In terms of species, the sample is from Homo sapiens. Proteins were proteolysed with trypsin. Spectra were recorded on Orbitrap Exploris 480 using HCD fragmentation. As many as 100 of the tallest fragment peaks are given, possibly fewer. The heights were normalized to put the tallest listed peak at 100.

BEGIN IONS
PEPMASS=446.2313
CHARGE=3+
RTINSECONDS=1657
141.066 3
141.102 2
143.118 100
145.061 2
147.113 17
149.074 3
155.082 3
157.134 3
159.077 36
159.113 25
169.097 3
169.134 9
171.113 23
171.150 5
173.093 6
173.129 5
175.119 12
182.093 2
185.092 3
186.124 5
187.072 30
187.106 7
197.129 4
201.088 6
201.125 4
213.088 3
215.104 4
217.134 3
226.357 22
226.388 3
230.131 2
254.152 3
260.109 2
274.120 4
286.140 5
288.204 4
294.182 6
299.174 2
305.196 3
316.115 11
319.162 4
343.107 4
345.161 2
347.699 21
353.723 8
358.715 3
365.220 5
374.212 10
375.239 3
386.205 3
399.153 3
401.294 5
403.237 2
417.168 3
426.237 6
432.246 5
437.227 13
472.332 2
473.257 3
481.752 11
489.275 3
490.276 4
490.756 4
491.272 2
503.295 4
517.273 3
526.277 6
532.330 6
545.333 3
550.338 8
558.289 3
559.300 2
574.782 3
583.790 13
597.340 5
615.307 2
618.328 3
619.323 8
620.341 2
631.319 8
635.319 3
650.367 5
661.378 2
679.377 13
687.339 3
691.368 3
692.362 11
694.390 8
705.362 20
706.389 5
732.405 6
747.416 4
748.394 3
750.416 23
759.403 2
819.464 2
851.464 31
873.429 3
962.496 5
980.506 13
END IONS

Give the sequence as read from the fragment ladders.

Taking the precursor at m/z 446.2313 with its charge of 3+, we get a neutral mass of 1335.672 Da.

y ladder, read from the C-terminal end, beginning with water plus a proton (19.018):
y1 147.113: +128.095 = K
y2 294.182: +147.069 = F
y3 365.220: +71.038 = A
y4 550.338: +185.118 = K(+57.02)
y5 679.377: +129.039 = E
y6 750.416: +71.039 = A
y7 851.464: +101.048 = T
y8 980.506: +129.042 = E
End of the y ladder to MH+: 356.17 = residues not identified by this step

b ions in order from the N-terminus, measured from a proton (1.007):
b2 171.113: +170.106 = a gap consistent with A + V, or G + L/I
b3 286.140: +115.027 = D

The complement of y 980.506 lies 71.04 from b 286.140: A

Together the steps give <gap 170.106>DAETAEK(cam)AFK, with each open stretch written as its mass.

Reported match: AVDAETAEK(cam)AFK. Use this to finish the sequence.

AV accounts for the 170.106 gap (calc. 170.106).
The peptide's calculated mass is 1335.667 Da.

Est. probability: 0.90
Identified fragments: a2 (143.118), y1 (147.113), b2 (171.113), b3 (286.140), y2 (294.182), DAE internal (316.115), y3 (365.220), AEK(cam) internal (386.205), y7^2 (426.237), y8-18^2 (481.752), y8^2 (490.756), y9-18^2 (517.273), y9^2 (526.277), y4 (550.338), y10-18^2 (574.782), y10^2 (583.790), y5 (679.377), y6-18 (732.405), y6 (750.416), y7 (851.464), y8-18 (962.496), y8 (980.506)